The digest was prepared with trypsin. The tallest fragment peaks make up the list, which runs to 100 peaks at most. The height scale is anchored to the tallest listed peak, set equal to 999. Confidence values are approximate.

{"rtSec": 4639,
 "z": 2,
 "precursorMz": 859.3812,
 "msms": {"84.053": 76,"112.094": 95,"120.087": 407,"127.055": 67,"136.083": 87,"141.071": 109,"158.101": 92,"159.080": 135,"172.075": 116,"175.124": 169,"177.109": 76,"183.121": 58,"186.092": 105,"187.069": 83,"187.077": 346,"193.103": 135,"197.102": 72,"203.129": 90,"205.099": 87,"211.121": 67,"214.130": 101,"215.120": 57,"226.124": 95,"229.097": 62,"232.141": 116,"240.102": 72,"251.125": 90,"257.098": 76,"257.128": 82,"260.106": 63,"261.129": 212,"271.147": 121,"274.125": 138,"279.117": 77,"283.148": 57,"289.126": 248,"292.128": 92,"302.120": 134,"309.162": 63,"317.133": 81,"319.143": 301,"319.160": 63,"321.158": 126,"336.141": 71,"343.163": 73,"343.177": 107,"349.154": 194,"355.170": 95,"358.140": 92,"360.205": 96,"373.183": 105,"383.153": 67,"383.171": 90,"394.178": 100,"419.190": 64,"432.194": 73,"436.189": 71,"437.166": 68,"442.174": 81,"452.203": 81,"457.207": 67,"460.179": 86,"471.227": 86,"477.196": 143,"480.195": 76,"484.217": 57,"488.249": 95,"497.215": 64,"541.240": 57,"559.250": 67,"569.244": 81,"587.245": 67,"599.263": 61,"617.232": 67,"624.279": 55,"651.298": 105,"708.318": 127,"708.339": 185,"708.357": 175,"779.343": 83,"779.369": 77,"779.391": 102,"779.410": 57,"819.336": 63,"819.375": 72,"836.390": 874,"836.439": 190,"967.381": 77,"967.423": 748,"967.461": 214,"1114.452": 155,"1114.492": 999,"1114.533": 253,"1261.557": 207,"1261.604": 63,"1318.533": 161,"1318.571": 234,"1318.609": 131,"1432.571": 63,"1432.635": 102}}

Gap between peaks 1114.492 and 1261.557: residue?
gap=147.065; residue=phenylalanine (F); residue mass=147.068

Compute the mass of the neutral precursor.
1716.748 Da, where the mass equals 2 times (m/z − 1.00728).

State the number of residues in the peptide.
Residue count: 16.

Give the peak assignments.
1114.49 is y(10); 836.39 is y(8); 967.42 is y(9); 1261.56 is y(11); 708.34 is y(6); 175.12 is y(1); 477.20 is int. GYQQ; 159.08 is a(2); 1318.61 is y(12); 708.32 is y(13)-NH3^2+; 232.14 is y(2); 343.18 is y(3)-NH3; 651.30 is y(5); 1432.64 is y(13); 214.13 is y(2)-H2O; 360.21 is y(3); 488.25 is y(4); 292.13 is int. AGY; 471.23 is y(4)-NH3; 187.07 is b(2); 779.37 is y(7); 819.38 is y(8)-NH3; 383.15 is b(4)-NH3; 457.21 is b(5); 587.25 is b(6)-NH3; 260.11 is int. MGA; 215.12 is y(2)-NH3; 484.22 is y(9)^2+

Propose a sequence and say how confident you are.
GEVNGFFMGAGYQQGR (prob. 0.99)

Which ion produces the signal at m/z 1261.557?
The peak at m/z 1261.557 is the ion y(11), which here means the last 11 residues (FFMGAGYQQGR), charge 1+.

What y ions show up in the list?
y1, y2, y3, y4, y5, y6, y7, y8, y9, y10, y11, y12 and y13.

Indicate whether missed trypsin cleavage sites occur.
Missed cleavages: none.

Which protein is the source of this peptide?
Outer membrane beta-barrel protein (B0X56_08200, A0A1A9GTB0, Helicobacter pylori), residues 19 to 34 (other genes whose proteins hold it: 10).